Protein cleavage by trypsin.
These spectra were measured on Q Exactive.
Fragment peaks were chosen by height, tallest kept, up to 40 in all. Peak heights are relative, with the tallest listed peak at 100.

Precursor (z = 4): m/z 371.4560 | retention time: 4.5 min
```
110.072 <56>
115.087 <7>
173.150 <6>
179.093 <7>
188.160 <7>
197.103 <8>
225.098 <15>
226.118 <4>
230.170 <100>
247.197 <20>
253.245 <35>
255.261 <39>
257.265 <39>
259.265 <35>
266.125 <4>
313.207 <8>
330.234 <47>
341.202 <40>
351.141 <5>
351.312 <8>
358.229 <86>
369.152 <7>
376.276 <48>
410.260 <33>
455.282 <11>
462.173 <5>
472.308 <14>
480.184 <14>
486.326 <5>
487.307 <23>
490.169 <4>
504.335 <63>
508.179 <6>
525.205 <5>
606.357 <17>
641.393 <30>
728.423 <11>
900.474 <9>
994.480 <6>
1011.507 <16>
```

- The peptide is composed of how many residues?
  It has 9 residues.

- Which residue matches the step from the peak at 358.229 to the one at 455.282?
  Between the peaks lies a gap of 97.053, matching proline (P), for which the residue mass is 97.053.

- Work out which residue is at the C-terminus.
  K (lysine).

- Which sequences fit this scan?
  (+229.16)-QPQGDSHQK(+229.16) (prob. 99%)

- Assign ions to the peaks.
  110.072 -> imm H, 197.103 -> int(SH-CO), 225.098 -> int(SH), 226.118 -> int(PQ), 230.170 -> cleaved tag, 266.125 -> int(HQ), 330.234 -> a(1), 358.229 -> b(1), 376.276 -> y(1), 455.282 -> b(2), 486.326 -> y(2)-H2O, 487.307 -> y(2)-NH3, 504.335 -> y(2), 641.393 -> y(3), 728.423 -> y(4), 900.474 -> y(6), 1011.507 -> y(7)-NH3

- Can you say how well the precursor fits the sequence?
  The computed m/z is 371.4571; the error is therefore -2.9 ppm.

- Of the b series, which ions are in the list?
  b1 and b2.

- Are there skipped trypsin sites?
  No missed sites.